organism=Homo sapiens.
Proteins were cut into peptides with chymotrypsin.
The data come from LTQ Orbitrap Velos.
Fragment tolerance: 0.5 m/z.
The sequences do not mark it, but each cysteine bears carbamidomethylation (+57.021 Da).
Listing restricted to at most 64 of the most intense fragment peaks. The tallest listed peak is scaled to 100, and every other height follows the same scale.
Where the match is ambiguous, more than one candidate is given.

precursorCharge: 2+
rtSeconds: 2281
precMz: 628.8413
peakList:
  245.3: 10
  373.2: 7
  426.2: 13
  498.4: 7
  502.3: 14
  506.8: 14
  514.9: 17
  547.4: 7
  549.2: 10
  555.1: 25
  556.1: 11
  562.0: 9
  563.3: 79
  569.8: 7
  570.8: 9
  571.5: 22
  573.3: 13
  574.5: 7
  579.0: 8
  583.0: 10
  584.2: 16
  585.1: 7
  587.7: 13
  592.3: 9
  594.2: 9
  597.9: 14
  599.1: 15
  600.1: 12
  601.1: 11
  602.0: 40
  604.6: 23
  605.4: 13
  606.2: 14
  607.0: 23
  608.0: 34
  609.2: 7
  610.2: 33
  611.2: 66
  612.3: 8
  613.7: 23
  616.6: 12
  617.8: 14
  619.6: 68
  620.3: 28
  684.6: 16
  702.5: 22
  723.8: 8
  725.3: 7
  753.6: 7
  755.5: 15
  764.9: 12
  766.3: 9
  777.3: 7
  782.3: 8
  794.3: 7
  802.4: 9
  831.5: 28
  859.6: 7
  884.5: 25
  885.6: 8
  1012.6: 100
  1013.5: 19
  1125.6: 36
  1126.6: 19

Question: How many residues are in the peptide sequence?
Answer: The peptide is 12 residues long.

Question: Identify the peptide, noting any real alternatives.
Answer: AGALLEEAEQLL (99%)

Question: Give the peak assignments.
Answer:
b10+	1012.6
precursor-H2O++	619.6
b11+	1125.6
y7+	831.5
b9+	884.5
y6+	702.5
b10+ 13C	1013.5
b11+ 13C	1126.6
b8+	755.5
y4+	502.3
y5+	573.3
y2+	245.3
b9+ 13C	885.6
y3+	373.2
y5+ 13C	574.5

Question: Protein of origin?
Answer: T-complex protein 1 subunit epsilon (CCT5, P48643), residues 113 to 124.

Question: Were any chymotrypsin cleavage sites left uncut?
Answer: 3 missed: after L4, L5 and L11.

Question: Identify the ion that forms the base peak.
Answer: m/z 1012.6 represents b10+, namely the first 10 residues (AGALLEEAEQ), charge 1+.